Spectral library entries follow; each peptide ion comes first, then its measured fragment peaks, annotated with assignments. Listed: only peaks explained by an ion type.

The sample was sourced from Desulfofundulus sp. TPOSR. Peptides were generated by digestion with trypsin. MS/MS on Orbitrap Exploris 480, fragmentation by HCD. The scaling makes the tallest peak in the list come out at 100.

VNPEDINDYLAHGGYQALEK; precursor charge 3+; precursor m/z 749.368
110.072 = 14 imm H, 129.103 = 11 y1-H2O, 130.087 = 5 y1-NH3
136.076 = 8 imm Y, 147.113 = 12 y1, 186.124 = 14 a2
197.093 = 25 b2-NH3, 199.109 = 21 int(PE-CO), 214.120 = 48 b2
227.104 = 24 int(PE), 258.146 = 9 y2-H2O, 276.157 = 13 y2
342.132 = 29 int(PED), 389.240 = 6 y3, 455.216 = 11 int(PEDI)
460.281 = 7 y4, 501.757 = 20 y9++, 537.275 = 8 y10++
538.215 = 4 b5-NH3, 569.259 = 6 int(PEDIN), 588.344 = 4 y5
593.815 = 4 y11++, 675.347 = 13 y12++, 678.331 = 100 y18+++
684.287 = 18 int(PEDIND), 732.865 = 7 y13++, 781.373 = 4 y14-NH3++
789.885 = 25 y14++, 790.388 = 26 y14++ isotope, 808.425 = 9 y7
846.429 = 17 y15++, 865.446 = 42 y8, 895.428 = 4 y16-NH3++
903.943 = 50 y16++, 968.462 = 30 y17++, 1002.505 = 30 y9
1007.975 = 5 y18-H2O++, 1008.475 = 8 y18-NH3++, 1016.993 = 69 y18++
1073.544 = 25 y10, 1186.626 = 11 y11, 1349.683 = 8 y12
1578.757 = 5 y14
Confidence: near certain

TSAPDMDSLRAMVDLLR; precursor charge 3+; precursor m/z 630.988
104.053 = 17 imm M, 161.093 = 13 a2, 171.078 = 22 b2-H2O
175.120 = 12 y1, 242.115 = 18 b3-H2O, 401.287 = 9 y3
587.344 = 9 y10++, 710.381 = 21 y12++, 767.891 = 30 y13++
816.420 = 100 y14++, 851.945 = 31 y15++, 895.464 = 9 y16++
895.963 = 10 y16++ isotope
Confidence: near certain